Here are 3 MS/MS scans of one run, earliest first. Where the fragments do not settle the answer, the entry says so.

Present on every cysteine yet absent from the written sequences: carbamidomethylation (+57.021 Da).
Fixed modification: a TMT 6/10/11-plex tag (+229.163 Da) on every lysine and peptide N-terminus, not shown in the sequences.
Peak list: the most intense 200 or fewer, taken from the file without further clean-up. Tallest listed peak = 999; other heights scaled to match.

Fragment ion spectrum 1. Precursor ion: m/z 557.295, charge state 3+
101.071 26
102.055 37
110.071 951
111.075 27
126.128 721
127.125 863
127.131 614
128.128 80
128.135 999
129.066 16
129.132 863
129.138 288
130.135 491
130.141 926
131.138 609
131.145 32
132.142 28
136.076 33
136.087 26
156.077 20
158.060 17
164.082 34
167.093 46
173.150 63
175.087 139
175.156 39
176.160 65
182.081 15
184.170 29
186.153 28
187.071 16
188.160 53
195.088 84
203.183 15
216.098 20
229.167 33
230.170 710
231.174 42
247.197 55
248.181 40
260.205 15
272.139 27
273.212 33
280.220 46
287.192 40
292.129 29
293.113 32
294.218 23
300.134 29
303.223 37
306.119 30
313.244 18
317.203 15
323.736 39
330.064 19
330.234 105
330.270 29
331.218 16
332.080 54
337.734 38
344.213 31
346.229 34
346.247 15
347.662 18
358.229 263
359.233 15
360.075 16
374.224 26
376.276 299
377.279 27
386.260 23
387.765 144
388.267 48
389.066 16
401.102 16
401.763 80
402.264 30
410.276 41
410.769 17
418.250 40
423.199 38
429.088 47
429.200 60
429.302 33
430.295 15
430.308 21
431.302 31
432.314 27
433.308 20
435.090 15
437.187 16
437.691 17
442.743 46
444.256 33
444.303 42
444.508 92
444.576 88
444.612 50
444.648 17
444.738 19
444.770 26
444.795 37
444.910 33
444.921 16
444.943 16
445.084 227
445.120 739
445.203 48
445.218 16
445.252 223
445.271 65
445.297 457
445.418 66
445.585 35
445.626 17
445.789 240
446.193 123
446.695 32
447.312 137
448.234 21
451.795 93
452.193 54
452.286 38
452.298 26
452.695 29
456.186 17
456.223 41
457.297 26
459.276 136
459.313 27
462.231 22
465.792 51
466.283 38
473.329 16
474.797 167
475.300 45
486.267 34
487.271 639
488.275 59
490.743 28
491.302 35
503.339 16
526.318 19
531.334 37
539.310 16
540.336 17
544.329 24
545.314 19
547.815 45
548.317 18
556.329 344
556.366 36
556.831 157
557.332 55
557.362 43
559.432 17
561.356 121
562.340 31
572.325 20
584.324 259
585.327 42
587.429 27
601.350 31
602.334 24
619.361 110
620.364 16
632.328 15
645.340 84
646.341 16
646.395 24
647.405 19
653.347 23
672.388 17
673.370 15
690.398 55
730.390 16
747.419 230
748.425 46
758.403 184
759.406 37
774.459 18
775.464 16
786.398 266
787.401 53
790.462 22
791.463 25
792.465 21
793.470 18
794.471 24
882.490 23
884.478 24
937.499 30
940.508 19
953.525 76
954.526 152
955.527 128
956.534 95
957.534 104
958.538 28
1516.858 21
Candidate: QEPW[Oxidation]HGENAK
Probability correct: 0.75
Alternative assignments: another sequence or form - 0.25
Identified fragments: 128.14: tag reporter, 110.07: imm H, 130.14: tag reporter, 129.13: tag reporter, 127.13: tag reporter, 126.13: tag reporter, 230.17: cleaved tag, 487.27: b2, 127.13: tag reporter, 131.14: tag reporter, 130.14: tag reporter, 376.28: y1, 129.14: tag reporter, 786.40: b4, 358.23: b1, 584.32: b3, 747.42: y5, 758.40: a4, 447.31: y2, 459.28: a2, 561.36: y3, 330.23: a1, 128.13: tag reporter, 488.28: b2 M+1, 690.40: y4, 787.40: b4 M+1, 442.74: y6 2+, 748.43: y5 M+1, 585.33: b3 M+1, 231.17: cleaved tag M+1, 102.06: imm E, 759.41: a4 M+1, 429.30: y2-H2O, 131.15: tag reporter, 132.14: tag reporter M+1, 490.74: b6 2+, 111.08: imm H M+1, 377.28: y1 M+1, 101.07: imm Q, 544.33: y3-NH3, 884.48: y6, 462.23: b5 2+, 672.39: y4-H2O, 730.39: y5-NH3, 673.37: y4-NH3, 359.23: b1 M+1

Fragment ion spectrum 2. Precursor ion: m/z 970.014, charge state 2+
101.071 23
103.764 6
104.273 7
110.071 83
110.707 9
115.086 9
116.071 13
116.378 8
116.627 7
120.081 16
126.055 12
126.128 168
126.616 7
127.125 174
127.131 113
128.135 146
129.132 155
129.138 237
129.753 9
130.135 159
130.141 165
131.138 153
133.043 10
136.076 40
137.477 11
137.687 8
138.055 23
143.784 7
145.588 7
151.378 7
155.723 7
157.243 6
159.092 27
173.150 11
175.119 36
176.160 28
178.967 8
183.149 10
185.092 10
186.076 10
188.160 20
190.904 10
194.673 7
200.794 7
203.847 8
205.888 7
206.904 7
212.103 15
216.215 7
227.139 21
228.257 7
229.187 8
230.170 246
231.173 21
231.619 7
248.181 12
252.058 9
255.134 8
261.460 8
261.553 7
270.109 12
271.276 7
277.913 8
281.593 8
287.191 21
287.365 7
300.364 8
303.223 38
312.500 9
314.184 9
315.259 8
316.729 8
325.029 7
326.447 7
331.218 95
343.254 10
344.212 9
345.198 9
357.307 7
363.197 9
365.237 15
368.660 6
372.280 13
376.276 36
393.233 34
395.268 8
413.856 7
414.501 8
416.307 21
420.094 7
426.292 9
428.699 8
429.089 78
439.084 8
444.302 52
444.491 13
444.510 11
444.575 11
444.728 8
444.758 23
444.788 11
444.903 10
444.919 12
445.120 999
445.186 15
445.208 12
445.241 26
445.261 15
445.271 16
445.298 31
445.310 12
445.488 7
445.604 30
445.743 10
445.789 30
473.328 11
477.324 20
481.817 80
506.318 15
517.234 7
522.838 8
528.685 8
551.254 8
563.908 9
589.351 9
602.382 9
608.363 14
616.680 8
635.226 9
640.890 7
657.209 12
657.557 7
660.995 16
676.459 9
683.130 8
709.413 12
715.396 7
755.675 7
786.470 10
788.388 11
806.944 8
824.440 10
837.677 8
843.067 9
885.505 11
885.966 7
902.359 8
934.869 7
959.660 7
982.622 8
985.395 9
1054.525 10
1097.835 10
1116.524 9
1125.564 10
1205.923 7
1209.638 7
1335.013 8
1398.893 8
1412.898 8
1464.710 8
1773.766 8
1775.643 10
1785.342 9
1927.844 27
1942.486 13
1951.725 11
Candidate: TLPSWATEDTMTK
Probability correct: 0.90
Identified fragments: 230.17: cleaved tag, 129.14: tag reporter, 127.13: tag reporter, 126.13: tag reporter, 130.14: tag reporter, 130.14: tag reporter, 129.13: tag reporter, 131.14: tag reporter, 128.14: tag reporter, 127.13: tag reporter, 331.22: b1, 444.30: b2, 303.22: a1, 376.28: y1, 159.09: imm W, 231.17: cleaved tag M+1, 416.31: a2, 477.32: y2, 608.36: y3, 709.41: y4, 885.51: b6, 1125.56: y8, 824.44: y5, 1054.53: y7, 426.29: b2-H2O

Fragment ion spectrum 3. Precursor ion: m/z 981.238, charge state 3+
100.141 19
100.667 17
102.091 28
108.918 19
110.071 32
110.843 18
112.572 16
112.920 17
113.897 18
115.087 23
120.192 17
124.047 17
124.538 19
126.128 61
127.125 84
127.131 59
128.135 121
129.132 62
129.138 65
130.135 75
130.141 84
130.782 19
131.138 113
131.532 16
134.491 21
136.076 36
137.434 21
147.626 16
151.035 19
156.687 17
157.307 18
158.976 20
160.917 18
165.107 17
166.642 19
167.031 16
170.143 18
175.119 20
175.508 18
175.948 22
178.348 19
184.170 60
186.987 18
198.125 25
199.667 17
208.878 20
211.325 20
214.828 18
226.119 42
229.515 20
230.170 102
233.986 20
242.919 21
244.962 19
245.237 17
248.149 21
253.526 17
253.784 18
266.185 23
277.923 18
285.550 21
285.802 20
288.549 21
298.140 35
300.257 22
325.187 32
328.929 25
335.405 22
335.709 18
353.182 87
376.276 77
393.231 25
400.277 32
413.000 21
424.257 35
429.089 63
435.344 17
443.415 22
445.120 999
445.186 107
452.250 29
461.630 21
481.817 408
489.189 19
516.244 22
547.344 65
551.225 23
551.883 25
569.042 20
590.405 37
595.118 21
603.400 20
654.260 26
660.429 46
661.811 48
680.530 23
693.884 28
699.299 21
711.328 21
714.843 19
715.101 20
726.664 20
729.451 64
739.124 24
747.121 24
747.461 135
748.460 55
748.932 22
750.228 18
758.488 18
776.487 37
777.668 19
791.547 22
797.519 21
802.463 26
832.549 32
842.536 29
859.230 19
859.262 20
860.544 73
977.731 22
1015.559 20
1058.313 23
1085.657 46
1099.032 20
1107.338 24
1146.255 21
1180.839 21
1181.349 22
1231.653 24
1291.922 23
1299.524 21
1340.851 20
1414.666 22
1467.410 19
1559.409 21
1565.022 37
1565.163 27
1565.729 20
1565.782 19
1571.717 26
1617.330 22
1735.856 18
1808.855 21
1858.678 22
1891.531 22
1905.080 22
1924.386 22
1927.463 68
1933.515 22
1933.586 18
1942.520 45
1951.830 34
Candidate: GLFISLPQLPPSAVPAEFAWTIK as its M+1 isotope
Probability correct: 0.90
Identified fragments: 747.46: b5, 128.14: tag reporter, 131.14: tag reporter, 230.17: cleaved tag, 127.13: tag reporter, 130.14: tag reporter, 376.28: y1, 130.14: tag reporter, 860.54: b6, 129.14: tag reporter, 547.34: b3, 729.45: b5-H2O, 129.13: tag reporter, 126.13: tag reporter, 127.13: tag reporter, 748.46: b5 M+1, 1085.66: b8, 660.43: b4, 590.41: y3, 776.49: y4, 832.55: a6, 400.28: b2, 842.54: b6-H2O

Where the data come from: The sample derives from Homo sapiens. Cell-free seminal plasma; reduction with TCEP, alkylation with IAA, acetone precipitation, trypsin digestion; TMT 10-plex labelling, C18 clean-up; nano-LC C18 320 min gradient on LTQ-Orbitrap Velos, positive mode, top-50 HCD MS2. Conditions of this sample: material: seminal plasma. Protease used: trypsin. Recorded with HCD fragmentation (instrument: LTQ Orbitrap Velos).